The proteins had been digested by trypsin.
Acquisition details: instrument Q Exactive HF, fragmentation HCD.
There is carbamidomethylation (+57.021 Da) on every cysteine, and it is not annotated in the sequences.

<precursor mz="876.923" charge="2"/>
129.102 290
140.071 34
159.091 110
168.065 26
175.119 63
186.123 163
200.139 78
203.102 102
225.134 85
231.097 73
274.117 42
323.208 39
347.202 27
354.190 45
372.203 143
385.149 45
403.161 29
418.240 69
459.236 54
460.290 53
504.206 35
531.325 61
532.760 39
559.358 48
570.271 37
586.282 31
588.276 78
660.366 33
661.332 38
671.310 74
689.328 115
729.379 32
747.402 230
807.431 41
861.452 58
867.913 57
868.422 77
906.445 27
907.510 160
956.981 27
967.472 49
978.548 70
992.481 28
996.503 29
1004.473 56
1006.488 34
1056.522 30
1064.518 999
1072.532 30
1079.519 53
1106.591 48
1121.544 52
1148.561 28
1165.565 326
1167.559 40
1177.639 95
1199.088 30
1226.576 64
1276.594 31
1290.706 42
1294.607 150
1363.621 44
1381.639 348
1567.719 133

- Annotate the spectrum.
    159.09 Imm-W
  175.12 y1
  186.12 b2
  203.10 internal ET-CO
  231.10 internal ET
  274.12 internal WS
  347.20 y3
  354.19 b3-H2O
  372.20 b3
  385.15 internal WSE-H2O
  403.16 internal WSE
  418.24 y4
  459.24 b4
  504.21 internal WSET
  531.33 y5
  532.76 y9^2
  570.27 b5-H2O
  588.28 b5
  660.37 y6
  661.33 a6
  671.31 b6-H2O
  689.33 b6
  807.43 y7
  867.91 prec-H2O^2
  868.42 prec-H2O^2 M+1
  967.47 y8
  1064.52 y9
  1165.57 y10
  1276.59 y11-H2O
  1294.61 y11
  1363.62 y12-H2O
  1381.64 y12
  1567.72 y13

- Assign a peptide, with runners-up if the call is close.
  GKWSETPCFEIATAR
Match confidence: 0.99
Alternative assignments: -